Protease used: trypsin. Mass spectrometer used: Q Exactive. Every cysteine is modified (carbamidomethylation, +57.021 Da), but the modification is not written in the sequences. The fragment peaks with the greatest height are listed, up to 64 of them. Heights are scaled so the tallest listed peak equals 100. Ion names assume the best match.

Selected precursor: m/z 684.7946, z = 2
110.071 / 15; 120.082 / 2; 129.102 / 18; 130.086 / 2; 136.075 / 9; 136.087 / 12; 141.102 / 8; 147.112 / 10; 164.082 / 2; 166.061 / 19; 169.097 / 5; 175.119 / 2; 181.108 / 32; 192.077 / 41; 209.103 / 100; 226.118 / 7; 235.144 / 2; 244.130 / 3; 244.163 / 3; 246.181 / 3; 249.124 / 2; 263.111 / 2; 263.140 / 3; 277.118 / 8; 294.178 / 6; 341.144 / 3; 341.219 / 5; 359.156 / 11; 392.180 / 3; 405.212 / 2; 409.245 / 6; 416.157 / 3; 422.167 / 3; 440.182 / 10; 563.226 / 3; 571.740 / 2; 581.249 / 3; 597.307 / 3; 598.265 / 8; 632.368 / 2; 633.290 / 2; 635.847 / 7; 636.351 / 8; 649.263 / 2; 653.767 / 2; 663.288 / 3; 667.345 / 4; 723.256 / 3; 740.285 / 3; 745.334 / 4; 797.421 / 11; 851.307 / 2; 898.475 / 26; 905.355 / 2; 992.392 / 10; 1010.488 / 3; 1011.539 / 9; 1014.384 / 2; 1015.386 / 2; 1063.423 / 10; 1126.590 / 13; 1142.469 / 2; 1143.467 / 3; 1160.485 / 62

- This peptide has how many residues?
  The peptide has 11 residues.

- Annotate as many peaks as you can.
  {"147.112": "y1+ +K", "598.265": "y4+ +CQY", "745.334": "y5+ +F", "905.355": "y6+ +C", "992.392": "y7+ +S", "1063.423": "y8+ +A", "1160.485": "y9+ +P", "209.103": "b2+ +AH", "129.102": "y1-H2O+", "130.086": "y1-NH3+", "1142.469": "y9-H2O+", "1143.467": "y9-NH3+", "571.740": "y9-H2O++", "181.108": "a2+", "141.102": "PA-CO internal", "169.097": "PA internal", "416.157": "PASC internal", "563.226": "PASCF internal", "723.256": "PASCFC internal", "110.071": "Imm-H", "120.082": "Imm-F", "136.075": "Imm-Y"}

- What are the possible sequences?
  #1 AHPASCFCQYK - 99%